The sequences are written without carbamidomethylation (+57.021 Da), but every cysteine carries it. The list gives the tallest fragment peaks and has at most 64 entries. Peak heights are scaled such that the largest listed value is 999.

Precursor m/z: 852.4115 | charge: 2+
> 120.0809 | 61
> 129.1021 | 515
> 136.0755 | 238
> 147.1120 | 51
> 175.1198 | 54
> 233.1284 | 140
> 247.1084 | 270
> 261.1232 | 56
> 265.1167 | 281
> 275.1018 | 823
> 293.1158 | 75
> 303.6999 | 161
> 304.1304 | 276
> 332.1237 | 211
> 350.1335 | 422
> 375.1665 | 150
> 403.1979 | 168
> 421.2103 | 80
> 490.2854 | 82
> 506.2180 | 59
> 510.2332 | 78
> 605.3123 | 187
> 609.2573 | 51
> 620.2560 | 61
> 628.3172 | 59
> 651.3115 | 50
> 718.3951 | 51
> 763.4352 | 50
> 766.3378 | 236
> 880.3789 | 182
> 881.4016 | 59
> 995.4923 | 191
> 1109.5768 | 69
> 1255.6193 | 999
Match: EYGVPYNYLDITEK
Probability: 0.99
Competing matches: none
Modifications: none
Monoisotopic mass: 1702.8090 Da
Organism: Streptococcus mutans
Order not shown by the fragments: E1-Y2, P5-Y6, N7-Y8, I11-E13
Peaks accounted for:
> 120.0809 | 61 [?]
> 129.1021 | 515 [y(1)-18]
> 136.0755 | 238 [Y immonium]
> 147.1120 | 51 [y(1)]
> 175.1198 | 54 [?]
> 233.1284 | 140 [int. PY-28]
> 247.1084 | 270 [?]
> 261.1232 | 56 [int. PY]
> 265.1167 | 281 [a(2)]
> 275.1018 | 823 [b(2)-18]
> 293.1158 | 75 [b(2)]
> 303.6999 | 161 [?]
> 304.1304 | 276 [?]
> 332.1237 | 211 [b(3)-18]
> 350.1335 | 422 [b(3)]
> 375.1665 | 150 [int. PYN]
> 403.1979 | 168 [?]
> 421.2103 | 80 [?]
> 490.2854 | 82 [y(4)]
> 506.2180 | 59 [?]
> 510.2332 | 78 [?]
> 605.3123 | 187 [y(5)]
> 609.2573 | 51 [?]
> 620.2560 | 61 [?]
> 628.3172 | 59 [y(10)^2]
> 651.3115 | 50 [int. PYNYL]
> 718.3951 | 51 [y(6)]
> 763.4352 | 50 [?]
> 766.3378 | 236 [int. PYNYLD]
> 880.3789 | 182 [?]
> 881.4016 | 59 [?]
> 995.4923 | 191 [y(8)]
> 1109.5768 | 69 [?]
> 1255.6193 | 999 [y(10)]

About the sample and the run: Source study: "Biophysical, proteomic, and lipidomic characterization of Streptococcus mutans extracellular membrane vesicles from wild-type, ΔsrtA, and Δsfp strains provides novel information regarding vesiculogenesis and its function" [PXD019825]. The biological source of the sample is Streptococcus mutans serotype C. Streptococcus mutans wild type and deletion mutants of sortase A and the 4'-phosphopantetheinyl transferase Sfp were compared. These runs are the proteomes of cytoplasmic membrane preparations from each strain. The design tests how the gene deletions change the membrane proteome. Peptides were generated by digestion with trypsin. Instrument | Q Exactive HF.